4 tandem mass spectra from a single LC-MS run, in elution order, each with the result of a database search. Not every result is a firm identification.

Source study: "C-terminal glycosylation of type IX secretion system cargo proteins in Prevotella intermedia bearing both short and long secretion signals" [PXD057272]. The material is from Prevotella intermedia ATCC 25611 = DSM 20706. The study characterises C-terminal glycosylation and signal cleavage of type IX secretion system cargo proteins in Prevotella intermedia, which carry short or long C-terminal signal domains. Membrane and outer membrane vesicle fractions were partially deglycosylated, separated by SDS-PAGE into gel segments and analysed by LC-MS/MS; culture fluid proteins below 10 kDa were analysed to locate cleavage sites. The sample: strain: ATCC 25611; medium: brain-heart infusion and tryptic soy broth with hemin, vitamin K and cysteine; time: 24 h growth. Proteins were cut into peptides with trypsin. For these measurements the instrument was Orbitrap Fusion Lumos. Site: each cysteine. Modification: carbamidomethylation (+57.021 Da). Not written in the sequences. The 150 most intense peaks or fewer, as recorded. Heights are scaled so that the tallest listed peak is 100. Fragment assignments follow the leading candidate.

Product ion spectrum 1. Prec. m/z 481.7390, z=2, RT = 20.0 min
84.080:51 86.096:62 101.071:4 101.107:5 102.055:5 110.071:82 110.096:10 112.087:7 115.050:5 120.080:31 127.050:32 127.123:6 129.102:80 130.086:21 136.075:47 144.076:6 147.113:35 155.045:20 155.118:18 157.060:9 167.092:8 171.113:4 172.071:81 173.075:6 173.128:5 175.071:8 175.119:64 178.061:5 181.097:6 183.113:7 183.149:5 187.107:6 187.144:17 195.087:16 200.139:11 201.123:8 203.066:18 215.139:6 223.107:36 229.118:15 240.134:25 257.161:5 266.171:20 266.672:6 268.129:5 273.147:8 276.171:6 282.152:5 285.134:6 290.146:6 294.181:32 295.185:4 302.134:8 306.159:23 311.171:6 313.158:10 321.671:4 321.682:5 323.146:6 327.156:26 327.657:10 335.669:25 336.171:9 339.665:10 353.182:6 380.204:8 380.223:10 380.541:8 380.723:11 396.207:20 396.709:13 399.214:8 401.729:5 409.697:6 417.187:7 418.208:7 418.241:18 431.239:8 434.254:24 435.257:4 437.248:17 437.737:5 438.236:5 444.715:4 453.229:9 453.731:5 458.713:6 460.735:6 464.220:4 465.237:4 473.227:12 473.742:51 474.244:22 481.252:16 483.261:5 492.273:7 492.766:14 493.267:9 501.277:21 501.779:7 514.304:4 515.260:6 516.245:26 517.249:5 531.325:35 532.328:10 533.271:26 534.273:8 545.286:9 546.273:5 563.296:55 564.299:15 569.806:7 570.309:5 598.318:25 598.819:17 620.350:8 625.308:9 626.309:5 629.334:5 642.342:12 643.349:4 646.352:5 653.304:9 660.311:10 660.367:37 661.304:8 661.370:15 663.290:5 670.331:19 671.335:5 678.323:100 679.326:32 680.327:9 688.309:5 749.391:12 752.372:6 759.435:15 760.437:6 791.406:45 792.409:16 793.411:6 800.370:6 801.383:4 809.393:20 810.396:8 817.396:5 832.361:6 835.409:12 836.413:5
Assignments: none made
Possible peptides: no confident match
Precursor neutral mass: 961.463 Da

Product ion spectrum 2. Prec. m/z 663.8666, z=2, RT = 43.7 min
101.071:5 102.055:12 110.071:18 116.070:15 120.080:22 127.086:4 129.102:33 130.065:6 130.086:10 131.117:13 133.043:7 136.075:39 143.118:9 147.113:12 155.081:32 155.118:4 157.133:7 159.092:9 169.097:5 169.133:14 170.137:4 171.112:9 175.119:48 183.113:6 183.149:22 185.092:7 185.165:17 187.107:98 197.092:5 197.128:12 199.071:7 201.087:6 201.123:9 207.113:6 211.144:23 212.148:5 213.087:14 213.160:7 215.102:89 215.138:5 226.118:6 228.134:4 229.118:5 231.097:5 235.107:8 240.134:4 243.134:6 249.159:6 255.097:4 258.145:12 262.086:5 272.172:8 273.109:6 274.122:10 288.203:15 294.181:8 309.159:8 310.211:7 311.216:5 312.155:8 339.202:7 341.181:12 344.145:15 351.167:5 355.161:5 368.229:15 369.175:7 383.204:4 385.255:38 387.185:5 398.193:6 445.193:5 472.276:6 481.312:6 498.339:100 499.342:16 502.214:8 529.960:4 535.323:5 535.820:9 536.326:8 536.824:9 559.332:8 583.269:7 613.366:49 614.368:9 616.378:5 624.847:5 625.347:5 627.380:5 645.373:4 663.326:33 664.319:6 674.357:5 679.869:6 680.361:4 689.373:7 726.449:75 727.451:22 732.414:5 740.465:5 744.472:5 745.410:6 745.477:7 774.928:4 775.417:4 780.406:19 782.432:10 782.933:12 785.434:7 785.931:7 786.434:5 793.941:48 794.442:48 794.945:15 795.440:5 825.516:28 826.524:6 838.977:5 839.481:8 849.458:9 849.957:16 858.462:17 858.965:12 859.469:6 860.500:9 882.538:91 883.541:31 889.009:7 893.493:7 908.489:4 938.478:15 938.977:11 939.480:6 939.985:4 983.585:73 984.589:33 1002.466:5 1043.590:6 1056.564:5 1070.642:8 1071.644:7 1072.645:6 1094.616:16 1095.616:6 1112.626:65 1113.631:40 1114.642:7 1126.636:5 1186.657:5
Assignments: 175.119 y1, 288.203 y2, 385.255 y3, 498.339 y4, 613.366 y5, 726.449 y6, 825.516 y7, 882.538 y8, 983.585 y9, 1112.626 y10, 215.102 b2, 344.145 b3, 445.193 b4, 502.214 b5, 368.229 y3-NH3, 481.312 y4-NH3, 1094.616 y10-H2O, 197.092 b2-H2O, 583.269 b6-H2O, 187.107 a2, 183.149 LP-CO internal, 185.165 VI-CO internal, 201.123 ID-CO internal, 211.144 LP internal, 213.087 ET-H2O internal, 213.160 VI internal, 229.118 ID internal, 231.097 ET internal, 240.134 TGV-H2O internal, 255.097 E[Methyl]E-H2O internal, 258.145 TGV internal, 273.109 E[Methyl]E internal, 387.185 ETGV internal, 102.055 immonium E, 212.148 LP internal isotope, 499.342 y4 isotope, 614.368 y5 isotope, 727.451 y6 isotope, 826.524 y7 isotope, 883.541 y8 isotope, 984.589 y9 isotope, 1095.616 y10-H2O isotope, 1113.631 y10 isotope, 1114.642 y10 2nd isotope
Possible peptides:
  AE[Methyl]ETGVIDLPLR: 90%
PTMs: methylation on E2; Calculated monoisotopic mass: 1325.7191 Da; Explained intensity: 54%; Backbone bonds with an ion: 10 of 11; Precursor neutral mass: 1325.719 Da

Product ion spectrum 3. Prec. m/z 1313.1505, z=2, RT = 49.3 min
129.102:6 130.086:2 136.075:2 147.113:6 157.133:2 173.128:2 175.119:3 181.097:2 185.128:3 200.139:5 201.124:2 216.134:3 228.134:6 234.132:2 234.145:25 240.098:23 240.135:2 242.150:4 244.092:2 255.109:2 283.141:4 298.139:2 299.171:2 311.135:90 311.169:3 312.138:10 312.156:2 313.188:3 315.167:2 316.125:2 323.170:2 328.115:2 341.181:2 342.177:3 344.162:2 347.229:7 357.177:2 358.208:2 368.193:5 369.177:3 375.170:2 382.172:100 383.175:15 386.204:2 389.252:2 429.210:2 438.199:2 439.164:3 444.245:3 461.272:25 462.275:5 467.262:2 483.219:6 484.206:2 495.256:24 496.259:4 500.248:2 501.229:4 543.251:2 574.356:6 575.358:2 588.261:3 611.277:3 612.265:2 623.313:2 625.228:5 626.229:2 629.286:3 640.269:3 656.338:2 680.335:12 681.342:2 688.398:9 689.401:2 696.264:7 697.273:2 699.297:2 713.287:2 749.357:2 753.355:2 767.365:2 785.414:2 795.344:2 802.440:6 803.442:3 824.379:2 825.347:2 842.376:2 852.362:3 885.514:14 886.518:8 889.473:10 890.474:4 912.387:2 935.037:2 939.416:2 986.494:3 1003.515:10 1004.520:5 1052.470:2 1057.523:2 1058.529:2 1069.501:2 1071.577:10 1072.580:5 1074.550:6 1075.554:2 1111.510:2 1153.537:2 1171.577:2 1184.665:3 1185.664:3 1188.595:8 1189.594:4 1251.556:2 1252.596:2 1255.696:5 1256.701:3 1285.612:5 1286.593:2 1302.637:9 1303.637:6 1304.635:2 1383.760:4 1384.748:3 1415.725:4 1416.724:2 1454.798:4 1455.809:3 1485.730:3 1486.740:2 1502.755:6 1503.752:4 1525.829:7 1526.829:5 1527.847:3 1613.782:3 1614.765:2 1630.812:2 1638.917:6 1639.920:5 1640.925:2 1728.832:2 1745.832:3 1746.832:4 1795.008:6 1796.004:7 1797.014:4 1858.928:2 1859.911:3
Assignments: 147.113 y1, 234.145 y2, 347.229 y3, 461.272 y4, 574.356 y5, 688.398 y6, 802.440 y7, 889.473 y8, 1003.515 y9, 1074.550 y10, 1188.595 y11, 1302.637 y12, 1415.725 y13, 1502.755 y14, 1630.812 y15, 1745.832 y16, 1858.928 y17, 240.098 b3, 311.135 b4, 382.172 b5, 495.256 b6, 623.313 b7, 680.335 b8, 767.365 b9, 129.102 y1-H2O, 130.086 y1-NH3, 216.134 y2-H2O, 444.245 y4-NH3, 785.414 y7-NH3, 986.494 y9-NH3, 1057.523 y10-NH3, 1171.577 y11-NH3, 1285.612 y12-NH3, 1485.730 y14-NH3, 1613.782 y15-NH3, 749.357 b9-H2O, 283.141 a4, 467.262 a6, 157.133 AL-CO internal, 173.128 SL-CO internal, 185.128 AL internal, 200.139 LN-CO internal, 201.124 SL internal, 228.134 LN internal, 242.150 LQ internal, 244.092 DQ internal, 299.171 LQG internal, 313.188 ALQ internal, 315.167 SLN internal, 316.125 NSN internal, 342.177 LNN internal, 357.177 LDQ internal, 386.204 LQGS internal, 429.210 SLNN internal, 312.138 b4 isotope, 383.175 b5 isotope, 462.275 y4 isotope, 496.259 b6 isotope, 575.358 y5 isotope, 681.342 b8 isotope, 689.401 y6 isotope, 803.442 y7 isotope, 890.474 y8 isotope, 1004.520 y9 isotope, 1058.529 y10-NH3 isotope, 1075.554 y10 isotope, 1189.594 y11 isotope, 1303.637 y12 isotope, 1304.635 y12 2nd isotope, 1416.724 y13 isotope, 1486.740 y14-NH3 isotope, 1503.752 y14 isotope, 1746.832 y16 isotope
Possible peptides:
  AN[Ammonia-loss]AAALQGSLDQSLNNANSNNINISK: 70%
Precursor neutral mass: 2624.286 Da

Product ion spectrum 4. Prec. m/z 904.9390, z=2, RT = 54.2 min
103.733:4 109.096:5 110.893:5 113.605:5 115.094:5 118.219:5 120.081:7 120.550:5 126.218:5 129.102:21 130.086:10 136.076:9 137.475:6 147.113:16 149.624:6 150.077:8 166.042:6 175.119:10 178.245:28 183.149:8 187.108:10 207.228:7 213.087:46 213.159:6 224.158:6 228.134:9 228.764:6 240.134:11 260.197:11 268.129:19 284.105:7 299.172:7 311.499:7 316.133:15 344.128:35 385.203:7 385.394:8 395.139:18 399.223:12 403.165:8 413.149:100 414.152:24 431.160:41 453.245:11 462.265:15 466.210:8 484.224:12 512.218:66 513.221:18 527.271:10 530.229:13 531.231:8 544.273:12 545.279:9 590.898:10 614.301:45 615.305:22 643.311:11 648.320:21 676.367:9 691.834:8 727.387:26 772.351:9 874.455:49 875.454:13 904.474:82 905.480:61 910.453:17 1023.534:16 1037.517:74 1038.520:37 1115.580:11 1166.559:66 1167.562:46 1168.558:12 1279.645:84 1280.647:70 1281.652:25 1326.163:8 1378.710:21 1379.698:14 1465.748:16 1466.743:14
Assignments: 175.119 y1, 527.271 y5, 614.301 y6, 727.387 y7, 874.455 y8, 1037.517 y9, 1166.559 y10, 1279.645 y11, 1378.710 y12, 1465.748 y13, 213.087 b2, 344.128 b3, 431.160 b4, 530.229 b5, 643.311 b6, 772.351 b7, 413.149 b4-H2O, 512.218 b5-H2O, 316.133 a3, 403.165 a4, 187.108 SV internal, 213.159 VL internal, 120.081 immonium F, 136.076 immonium Y, 414.152 b4-H2O isotope, 513.221 b5-H2O isotope, 531.231 b5 isotope, 615.305 y6 isotope, 875.454 y8 isotope, 1038.520 y9 isotope, 1167.562 y10 isotope, 1168.558 y10 2nd isotope, 1280.647 y11 isotope, 1281.652 y11 2nd isotope, 1466.743 y13 isotope
Possible peptides:
  [Delta:H(2)C(2)]-EGMSVLEYFISSHGAR: 90%
PTMs: an acetaldehyde adduct on the N-terminus; Calculated monoisotopic mass: 1807.8563 Da; Explained intensity: 64%; Backbone bonds with an ion: 11 of 15; Precursor neutral mass: 1807.863 Da